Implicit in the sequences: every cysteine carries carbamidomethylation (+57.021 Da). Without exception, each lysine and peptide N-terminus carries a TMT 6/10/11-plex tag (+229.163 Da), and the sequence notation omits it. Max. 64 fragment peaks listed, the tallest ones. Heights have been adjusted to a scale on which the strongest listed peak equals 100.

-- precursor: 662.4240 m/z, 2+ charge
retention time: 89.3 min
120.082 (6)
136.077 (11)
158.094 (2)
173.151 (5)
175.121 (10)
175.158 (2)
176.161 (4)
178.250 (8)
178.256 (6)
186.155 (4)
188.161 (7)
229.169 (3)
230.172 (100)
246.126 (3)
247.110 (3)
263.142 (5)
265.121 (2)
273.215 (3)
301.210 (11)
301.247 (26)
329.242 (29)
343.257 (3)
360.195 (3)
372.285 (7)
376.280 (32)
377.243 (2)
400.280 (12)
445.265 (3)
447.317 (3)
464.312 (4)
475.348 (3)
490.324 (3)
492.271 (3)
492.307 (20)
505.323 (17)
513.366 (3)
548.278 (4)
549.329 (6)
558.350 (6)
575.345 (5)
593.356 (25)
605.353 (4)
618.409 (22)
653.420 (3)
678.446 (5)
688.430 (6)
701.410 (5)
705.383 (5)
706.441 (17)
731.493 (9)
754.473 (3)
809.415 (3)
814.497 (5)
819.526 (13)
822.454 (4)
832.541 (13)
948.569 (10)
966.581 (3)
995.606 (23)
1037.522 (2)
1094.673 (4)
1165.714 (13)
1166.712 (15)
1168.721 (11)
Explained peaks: tag ion at 230.172, y1 at 376.280, b1 at 329.242, a1 at 301.247, b3 at 593.356, y6 at 995.606, y3 at 618.409, b2 at 492.307, y2 at 505.323, b4 at 706.441, b5 at 819.526, y5 at 832.541, imm. Y at 136.077, b6 at 948.569, y4 at 731.493, b4-H2O at 688.430, a4 at 678.446, b3-H2O at 575.345, a2 at 464.312, int YT-H2O at 247.110, p-H2O²⁺ at 653.420, int YT at 265.121
Proposed peptide: VYTIIEK (prob. 99%)
Modifications: only the fixed ones | Calculated mass: 1322.8215 Da | Error: +9.0 ppm | Share of listed intensity explained: 64% | Bonds covered: 6 of 6 | Source protein: PHP domain protein (Dhaf_3099, B8G061) | Residues: 110-116 | Protein's organism: Desulfitobacterium hafniense | Observed mass: 1322.833 Da | Order not shown by the fragments: none

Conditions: The biological material was derived from Desulfitobacterium hafniense DCB-2. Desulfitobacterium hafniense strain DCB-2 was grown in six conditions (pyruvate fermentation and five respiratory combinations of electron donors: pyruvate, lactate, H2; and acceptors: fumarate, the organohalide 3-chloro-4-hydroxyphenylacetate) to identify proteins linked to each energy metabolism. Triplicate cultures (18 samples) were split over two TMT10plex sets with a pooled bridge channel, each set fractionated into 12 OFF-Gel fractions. Conditions of this sample: strain: DCB-2; material: cells; extract: OFF-Gel peptide fraction; fraction: 07. The digestion used trypsin. Data were collected with HCD fragmentation on Orbitrap Fusion Lumos.